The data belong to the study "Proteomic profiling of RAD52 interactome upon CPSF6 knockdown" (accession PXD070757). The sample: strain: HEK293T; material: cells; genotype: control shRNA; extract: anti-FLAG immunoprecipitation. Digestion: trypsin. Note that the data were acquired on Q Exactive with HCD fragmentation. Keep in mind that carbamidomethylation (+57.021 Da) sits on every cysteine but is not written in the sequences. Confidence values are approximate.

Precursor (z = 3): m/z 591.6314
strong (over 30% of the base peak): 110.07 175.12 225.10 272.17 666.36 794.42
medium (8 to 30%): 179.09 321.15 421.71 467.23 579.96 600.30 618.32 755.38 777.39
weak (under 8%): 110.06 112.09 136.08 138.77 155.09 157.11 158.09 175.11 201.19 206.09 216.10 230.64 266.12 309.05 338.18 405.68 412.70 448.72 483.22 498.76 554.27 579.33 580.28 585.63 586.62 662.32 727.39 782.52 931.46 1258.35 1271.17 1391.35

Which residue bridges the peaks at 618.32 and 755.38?
The two peaks differ by 137.06; this matches histidine (H), residue mass 137.06.

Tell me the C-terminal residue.
R, that is, arginine.

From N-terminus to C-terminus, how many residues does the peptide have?
The peptide has 15 residues.

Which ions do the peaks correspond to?
110.07 imm. H
112.09 imm. R-NH3
136.08 imm. Y
157.11 y1-H2O+
158.09 y1-NH3+
175.12 y1+
216.10 int. QS
225.10 int. SH
266.12 int. HQ
321.15 y2-NH3+
338.18 y2+
412.70 b8-H2O++
421.71 b8++
554.27 b10++
579.33 y4+
585.63 parent-H2O+++
600.30 b6-H2O+
618.32 b6+
666.36 y5+
727.39 a7+
755.38 b7+
777.39 y6-NH3+
794.42 y6+
931.46 y7+

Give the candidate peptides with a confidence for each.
{"RSSLSSHSHQSQIYR": "99%"}

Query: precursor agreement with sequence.
m/z (calc) = 591.6311; error = +0.6 ppm.

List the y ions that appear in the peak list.
y1, y2, y4, y5, y6 and y7.

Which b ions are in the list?
b6, b7, b8 and b10.

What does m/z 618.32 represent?
The signal at m/z 618.32 corresponds to b6+, namely the first 6 residues (RSSLSS), charge 1+.